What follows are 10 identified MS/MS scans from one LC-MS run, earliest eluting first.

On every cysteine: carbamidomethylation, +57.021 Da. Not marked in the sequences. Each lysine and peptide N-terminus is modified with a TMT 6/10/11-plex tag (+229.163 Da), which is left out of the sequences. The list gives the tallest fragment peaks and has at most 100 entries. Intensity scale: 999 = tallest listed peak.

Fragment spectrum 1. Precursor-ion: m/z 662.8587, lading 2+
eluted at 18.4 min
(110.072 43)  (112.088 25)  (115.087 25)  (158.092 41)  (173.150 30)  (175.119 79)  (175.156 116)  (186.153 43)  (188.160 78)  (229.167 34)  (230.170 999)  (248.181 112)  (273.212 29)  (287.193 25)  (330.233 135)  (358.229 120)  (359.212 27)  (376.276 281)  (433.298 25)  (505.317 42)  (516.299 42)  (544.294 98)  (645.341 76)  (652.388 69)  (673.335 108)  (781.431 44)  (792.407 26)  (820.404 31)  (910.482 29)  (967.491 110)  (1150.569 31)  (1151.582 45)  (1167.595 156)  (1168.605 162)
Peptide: QGEEFEK
Probability correct: 99%
Modifications: only the fixed ones | Order taken from the database: G2-E3
Peak assignments: [(230.170, "intact tag"), (330.233, "a1"), (358.229, "b1"), (376.276, "y1"), (505.317, "y2"), (516.299, "a3"), (544.294, "b3"), (645.341, "a4"), (652.388, "y3"), (673.335, "b4"), (781.431, "y4"), (792.407, "a5"), (820.404, "b5"), (967.491, "y6")]

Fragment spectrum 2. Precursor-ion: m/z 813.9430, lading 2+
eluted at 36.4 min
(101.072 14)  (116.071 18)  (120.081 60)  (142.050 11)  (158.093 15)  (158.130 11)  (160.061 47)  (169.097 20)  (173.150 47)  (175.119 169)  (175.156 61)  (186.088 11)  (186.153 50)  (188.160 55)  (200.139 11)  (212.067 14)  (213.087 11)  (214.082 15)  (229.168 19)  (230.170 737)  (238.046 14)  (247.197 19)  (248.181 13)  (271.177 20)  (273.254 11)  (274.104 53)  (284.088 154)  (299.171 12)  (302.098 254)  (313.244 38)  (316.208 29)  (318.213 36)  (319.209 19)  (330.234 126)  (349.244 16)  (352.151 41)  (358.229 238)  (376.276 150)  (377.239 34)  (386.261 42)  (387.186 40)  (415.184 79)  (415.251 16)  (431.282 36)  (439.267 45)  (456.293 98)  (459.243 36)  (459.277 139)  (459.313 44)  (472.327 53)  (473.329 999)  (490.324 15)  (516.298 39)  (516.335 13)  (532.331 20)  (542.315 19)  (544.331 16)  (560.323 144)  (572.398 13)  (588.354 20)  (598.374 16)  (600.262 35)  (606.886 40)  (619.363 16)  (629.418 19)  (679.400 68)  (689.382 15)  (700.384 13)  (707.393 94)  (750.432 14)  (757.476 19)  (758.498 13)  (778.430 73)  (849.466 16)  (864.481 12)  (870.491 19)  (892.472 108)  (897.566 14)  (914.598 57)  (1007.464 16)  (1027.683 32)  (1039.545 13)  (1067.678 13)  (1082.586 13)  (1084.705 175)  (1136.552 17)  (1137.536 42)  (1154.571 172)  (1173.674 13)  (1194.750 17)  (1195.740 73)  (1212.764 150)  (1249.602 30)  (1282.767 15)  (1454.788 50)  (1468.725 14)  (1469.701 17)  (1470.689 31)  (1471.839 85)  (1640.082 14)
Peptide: QTTFANFDPK
Probability correct: 99%
Modifications: only the fixed ones | Order taken from the database: none
Peak assignments: [(101.072, "Imm-Q"), (120.081, "Imm-F"), (158.093, "int AN-CO"), (186.088, "int AN"), (213.087, "int DP"), (230.170, "intact tag"), (330.234, "a1"), (358.229, "b1"), (376.276, "y1"), (431.282, "a2"), (459.277, "b2"), (473.329, "y2"), (532.331, "a3"), (542.315, "b3-H2O"), (560.323, "b3"), (588.354, "y3"), (679.400, "a4"), (689.382, "b4-H2O"), (707.393, "b4"), (750.432, "a5"), (778.430, "b5"), (849.466, "y5"), (864.481, "a6"), (892.472, "b6"), (1039.545, "b7"), (1136.552, "b8-H2O"), (1137.536, "b8-NH3"), (1154.571, "b8")]

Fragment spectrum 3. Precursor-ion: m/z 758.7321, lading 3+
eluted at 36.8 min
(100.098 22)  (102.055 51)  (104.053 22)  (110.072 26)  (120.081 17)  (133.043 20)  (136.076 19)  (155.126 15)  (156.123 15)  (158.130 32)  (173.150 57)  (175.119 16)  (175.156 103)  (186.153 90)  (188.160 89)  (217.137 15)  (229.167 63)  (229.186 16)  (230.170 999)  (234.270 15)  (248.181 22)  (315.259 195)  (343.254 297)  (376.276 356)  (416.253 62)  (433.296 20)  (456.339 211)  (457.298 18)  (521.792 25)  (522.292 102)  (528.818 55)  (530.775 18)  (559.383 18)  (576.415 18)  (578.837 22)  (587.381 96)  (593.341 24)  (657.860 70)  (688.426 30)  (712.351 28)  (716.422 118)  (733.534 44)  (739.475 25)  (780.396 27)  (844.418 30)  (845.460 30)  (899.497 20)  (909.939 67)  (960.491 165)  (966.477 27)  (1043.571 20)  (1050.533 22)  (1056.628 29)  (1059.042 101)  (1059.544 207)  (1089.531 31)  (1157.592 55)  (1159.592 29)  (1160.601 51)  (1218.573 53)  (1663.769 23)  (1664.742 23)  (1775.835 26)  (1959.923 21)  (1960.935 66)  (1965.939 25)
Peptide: LLMEEDEECYKK
Probability correct: 99%
Modifications: only the fixed ones | Order taken from the database: C9-Y10
Peak assignments: [(102.055, "Imm-E"), (104.053, "Imm-M"), (133.043, "Imm-C(cam)"), (136.076, "Imm-Y"), (230.170, "intact tag"), (315.259, "a1"), (343.254, "b1"), (376.276, "y1"), (456.339, "b2"), (528.818, "y4++"), (559.383, "a3"), (587.381, "b3"), (593.341, "y5++"), (657.860, "y6++"), (688.426, "a4"), (716.422, "b4"), (733.534, "y2"), (844.418, "y9++"), (845.460, "b5"), (909.939, "y10++"), (960.491, "b6"), (966.477, "y11++"), (1056.628, "y4"), (1089.531, "b7"), (1218.573, "b8")]

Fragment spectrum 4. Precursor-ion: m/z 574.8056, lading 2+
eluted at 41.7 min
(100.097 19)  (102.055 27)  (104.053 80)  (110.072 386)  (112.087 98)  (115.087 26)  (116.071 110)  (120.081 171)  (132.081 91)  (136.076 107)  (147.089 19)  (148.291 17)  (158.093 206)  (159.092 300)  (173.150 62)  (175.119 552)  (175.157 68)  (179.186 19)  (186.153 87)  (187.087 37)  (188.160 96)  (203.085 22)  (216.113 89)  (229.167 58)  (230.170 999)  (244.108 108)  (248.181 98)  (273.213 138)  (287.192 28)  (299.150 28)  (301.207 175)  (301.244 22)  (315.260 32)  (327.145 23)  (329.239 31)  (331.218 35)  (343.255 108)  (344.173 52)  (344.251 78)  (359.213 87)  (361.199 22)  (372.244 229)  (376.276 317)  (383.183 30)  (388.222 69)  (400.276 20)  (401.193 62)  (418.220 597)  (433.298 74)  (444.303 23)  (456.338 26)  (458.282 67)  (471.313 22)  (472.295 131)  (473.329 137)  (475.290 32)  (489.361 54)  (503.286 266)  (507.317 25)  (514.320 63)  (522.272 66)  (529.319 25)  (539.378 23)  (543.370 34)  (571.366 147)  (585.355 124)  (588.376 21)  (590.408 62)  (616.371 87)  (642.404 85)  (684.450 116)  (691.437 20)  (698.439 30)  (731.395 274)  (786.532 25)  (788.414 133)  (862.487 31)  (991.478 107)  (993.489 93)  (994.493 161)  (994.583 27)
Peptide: AAMLDGWR
Probability correct: 99%
Modifications: only the fixed ones | Order taken from the database: none
Peak assignments: [(104.053, "Imm-M"), (112.087, "Imm-R-NH3"), (158.093, "y1-NH3"), (159.092, "Imm-W"), (175.119, "y1"), (230.170, "intact tag"), (273.213, "a1"), (301.207, "b1"), (344.173, "y2-NH3"), (344.251, "a2"), (361.199, "y2"), (372.244, "b2"), (401.193, "y3-NH3"), (418.220, "y3"), (475.290, "a3"), (503.286, "b3"), (588.376, "a4"), (616.371, "b4"), (731.395, "b5"), (788.414, "b6")]

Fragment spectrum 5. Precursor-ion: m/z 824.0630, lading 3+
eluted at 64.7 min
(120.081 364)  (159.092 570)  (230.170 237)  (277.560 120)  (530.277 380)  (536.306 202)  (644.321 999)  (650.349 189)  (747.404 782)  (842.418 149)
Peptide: DNANPTWSAEFNFPNCK
Probability correct: 90%
Modifications: only the fixed ones | Order taken from the database: D1-A3, P5-T6, W7-F13, C16-K17
Peak assignments: [(120.081, "Imm-F"), (159.092, "Imm-W"), (230.170, "intact tag"), (530.277, "b3"), (536.306, "y2"), (644.321, "b4"), (650.349, "y3"), (747.404, "y4"), (842.418, "b6")]

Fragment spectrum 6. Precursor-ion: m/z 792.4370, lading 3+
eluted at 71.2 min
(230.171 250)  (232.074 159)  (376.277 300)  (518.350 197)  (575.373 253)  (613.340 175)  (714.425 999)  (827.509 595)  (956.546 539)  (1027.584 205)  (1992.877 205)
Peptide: ELLELEAQSAAVESTGAAK
Probability correct: 90%
Modifications: only the fixed ones | Order taken from the database: E1-E4, Q8-T15
Peak assignments: [(230.171, "intact tag"), (376.277, "y1"), (518.350, "y3"), (575.373, "y4"), (714.425, "b4"), (827.509, "b5"), (956.546, "b6"), (1027.584, "b7")]

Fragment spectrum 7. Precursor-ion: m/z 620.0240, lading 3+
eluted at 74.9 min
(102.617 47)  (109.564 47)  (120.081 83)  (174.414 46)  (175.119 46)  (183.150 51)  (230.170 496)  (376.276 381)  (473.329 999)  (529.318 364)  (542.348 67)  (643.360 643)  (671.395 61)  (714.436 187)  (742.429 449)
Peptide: LADNVLSNLTDPK
Probability correct: 90%
Modifications: only the fixed ones | Order taken from the database: L1-D3, L6-D11
Peak assignments: [(230.170, "intact tag"), (376.276, "y1"), (473.329, "y2"), (529.318, "b3"), (643.360, "b4"), (671.395, "y4-H2O"), (714.436, "a5"), (742.429, "b5")]

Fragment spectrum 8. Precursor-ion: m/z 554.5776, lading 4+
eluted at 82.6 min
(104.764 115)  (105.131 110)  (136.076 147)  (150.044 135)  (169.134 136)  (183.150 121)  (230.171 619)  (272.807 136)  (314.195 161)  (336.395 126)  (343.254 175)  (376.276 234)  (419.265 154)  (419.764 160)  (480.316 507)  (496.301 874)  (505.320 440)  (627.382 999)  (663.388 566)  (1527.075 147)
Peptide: IHFPLATYAPVISAEK
Probability correct: 90%
Modifications: only the fixed ones | Order taken from the database: P4-L5, A6-I12, S13-A14
Peak assignments: [(136.076, "Imm-Y"), (230.171, "intact tag"), (314.195, "b3++"), (343.254, "b1"), (376.276, "y1"), (419.265, "b5++"), (419.764, "b5++ M+1"), (480.316, "b2"), (496.301, "b7-H2O++"), (505.320, "y2"), (627.382, "b3"), (663.388, "y4")]

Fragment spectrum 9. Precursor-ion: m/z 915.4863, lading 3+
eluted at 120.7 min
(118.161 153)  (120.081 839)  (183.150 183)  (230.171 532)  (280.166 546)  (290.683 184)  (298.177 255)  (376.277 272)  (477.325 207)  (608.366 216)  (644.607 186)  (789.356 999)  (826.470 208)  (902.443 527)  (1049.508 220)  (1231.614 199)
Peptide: SNDENIFLSPISISTAFAMTK
Probability correct: 90%
Modifications: only the fixed ones | Order taken from the database: S1-N5, L8-A16, F17-A18
Peak assignments: [(120.081, "Imm-F"), (230.171, "intact tag"), (280.166, "int LSP-H2O"), (298.177, "int LSP"), (376.277, "y1"), (477.325, "y2"), (608.366, "y3"), (789.356, "b5"), (826.470, "y5"), (902.443, "b6"), (1049.508, "b7"), (1231.614, "b9-H2O")]

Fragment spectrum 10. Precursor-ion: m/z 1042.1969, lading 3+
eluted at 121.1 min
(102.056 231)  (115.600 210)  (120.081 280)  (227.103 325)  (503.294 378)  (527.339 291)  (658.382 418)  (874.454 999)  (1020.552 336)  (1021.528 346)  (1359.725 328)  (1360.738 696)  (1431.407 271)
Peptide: SPLMSEFQSQISSNPELAAIFDSIQR
Probability correct: 90%
Modifications: only the fixed ones | Order taken from the database: S1-L3, S5-E6, Q8-N14, P15-L17, A18-D22, S23-R26
Peak assignments: [(102.056, "Imm-E"), (120.081, "Imm-F"), (227.103, "int PE"), (503.294, "y4"), (527.339, "b3"), (658.382, "b4"), (874.454, "b6"), (1020.552, "y9"), (1021.528, "b7"), (1359.725, "y12")]

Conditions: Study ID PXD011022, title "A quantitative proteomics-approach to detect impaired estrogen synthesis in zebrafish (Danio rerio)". The material is from Danio rerio. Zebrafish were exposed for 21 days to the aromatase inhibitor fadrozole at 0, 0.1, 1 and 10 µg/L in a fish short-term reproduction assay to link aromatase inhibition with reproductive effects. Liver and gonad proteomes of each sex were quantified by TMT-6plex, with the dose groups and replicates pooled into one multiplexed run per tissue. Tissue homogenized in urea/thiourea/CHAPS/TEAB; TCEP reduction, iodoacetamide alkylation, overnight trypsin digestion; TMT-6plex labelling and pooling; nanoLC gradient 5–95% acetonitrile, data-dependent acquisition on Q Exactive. Conditions of this sample: material: testis; time: 21 days exposure. Peptides were generated by digestion with trypsin. Run on Q Exactive.